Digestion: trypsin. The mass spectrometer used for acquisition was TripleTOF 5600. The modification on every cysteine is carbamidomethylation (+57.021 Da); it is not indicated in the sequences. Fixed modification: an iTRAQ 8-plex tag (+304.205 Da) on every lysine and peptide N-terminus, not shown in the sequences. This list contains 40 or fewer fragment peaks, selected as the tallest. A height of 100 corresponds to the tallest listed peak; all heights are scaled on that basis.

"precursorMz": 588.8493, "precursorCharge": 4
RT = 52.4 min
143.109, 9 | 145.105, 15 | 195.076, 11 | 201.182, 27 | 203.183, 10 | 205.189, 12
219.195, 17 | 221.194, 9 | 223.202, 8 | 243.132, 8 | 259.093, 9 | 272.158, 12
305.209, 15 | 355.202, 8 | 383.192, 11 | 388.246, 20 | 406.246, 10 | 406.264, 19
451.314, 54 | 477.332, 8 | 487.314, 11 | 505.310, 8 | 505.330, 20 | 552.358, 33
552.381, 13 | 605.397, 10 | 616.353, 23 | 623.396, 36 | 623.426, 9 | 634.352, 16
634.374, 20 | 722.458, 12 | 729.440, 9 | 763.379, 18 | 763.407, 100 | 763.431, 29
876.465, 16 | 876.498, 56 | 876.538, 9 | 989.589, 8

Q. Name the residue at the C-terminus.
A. It is lysine (K).

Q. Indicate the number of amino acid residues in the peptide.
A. Residues: 16.

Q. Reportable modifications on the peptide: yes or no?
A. No, none to report.

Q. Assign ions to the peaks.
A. y1 = 451.314 | y2 = 552.358 | y3 = 623.396 | y4 = 722.458 | b1 = 406.264 | b2 = 505.330 | b3 = 634.374 | b4 = 763.407 | b5 = 876.498 | b6 = 989.589 | y3-H2O = 605.397 | b2-H2O = 487.314 | b3-H2O = 616.353 | a2 = 477.332 | EL internal = 243.132 | EE internal = 259.093 | TGL internal = 272.158 | whole tag = 305.209

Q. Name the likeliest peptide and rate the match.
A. TVEELLETGLIQVATK (high, 99%)

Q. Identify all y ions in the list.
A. y1, y2, y3 and y4.

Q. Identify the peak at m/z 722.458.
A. m/z 722.458 is labelled y4, which refers to the last 4 residues (VATK), charge 1+.

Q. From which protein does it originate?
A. Ribosome receptor lysine/proline rich domain-containing protein (KTN1, A0ABI7YP03), residues 723 to 738.